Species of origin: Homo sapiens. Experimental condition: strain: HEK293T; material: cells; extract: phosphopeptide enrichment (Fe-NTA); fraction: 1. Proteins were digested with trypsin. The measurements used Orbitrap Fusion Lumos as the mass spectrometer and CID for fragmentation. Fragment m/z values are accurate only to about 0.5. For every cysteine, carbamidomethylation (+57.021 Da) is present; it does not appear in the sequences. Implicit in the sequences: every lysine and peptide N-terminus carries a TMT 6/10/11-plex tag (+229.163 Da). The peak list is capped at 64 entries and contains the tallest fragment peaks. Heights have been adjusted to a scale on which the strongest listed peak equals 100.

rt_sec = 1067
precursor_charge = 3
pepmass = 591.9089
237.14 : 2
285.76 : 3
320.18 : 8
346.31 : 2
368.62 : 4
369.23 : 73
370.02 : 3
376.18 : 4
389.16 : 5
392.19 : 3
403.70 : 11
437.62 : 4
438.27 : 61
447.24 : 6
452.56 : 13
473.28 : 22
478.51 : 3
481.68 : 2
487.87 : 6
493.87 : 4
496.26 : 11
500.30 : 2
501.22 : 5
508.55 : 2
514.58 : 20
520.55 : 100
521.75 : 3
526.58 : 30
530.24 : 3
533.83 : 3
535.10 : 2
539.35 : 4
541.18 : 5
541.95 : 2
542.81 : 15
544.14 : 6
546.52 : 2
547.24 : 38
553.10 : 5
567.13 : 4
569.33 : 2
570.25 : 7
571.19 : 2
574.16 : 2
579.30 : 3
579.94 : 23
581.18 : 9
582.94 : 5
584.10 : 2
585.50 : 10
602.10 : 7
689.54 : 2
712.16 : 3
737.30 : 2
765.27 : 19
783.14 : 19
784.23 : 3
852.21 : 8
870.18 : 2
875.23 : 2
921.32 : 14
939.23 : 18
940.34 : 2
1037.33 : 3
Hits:
1. DS[Phospho]SPSSS[Phospho]PS[Phospho]PK, 55%
2. DSS[Phospho]PSSS[Phospho]PS[Phospho]PK, 40%
Protein: Rab11 family-interacting protein 1 (RAB11FIP1, Q6WKZ4)
Position in protein: 337-347
Species: Homo sapiens
Neutral mass: 1772.705 Da
Interpreted peaks (first sequence): 376.18 [y1 +K], 473.28 [y2 +P], 737.30 [y4 +PS[Phospho]], 369.23 [y4^2+], 452.56 [y5^2+ +S[Phospho]], 496.26 [y6^2+ +S], 783.14 [b5], 392.19 [b5^2+], 1037.33 [b7 +SS[Phospho]], 320.18 [y4-H3PO4^2+], 403.70 [y5-H3PO4^2+], 447.24 [y6-H3PO4^2+], 539.35 [y8-H3PO4^2+], 582.94 [y9-H3PO4^2+], 501.22 [b3-H3PO4], 765.27 [b5-H2O], 939.23 [b7-H3PO4], 784.23 [b5 isotope], 940.34 [b7-H3PO4 isotope]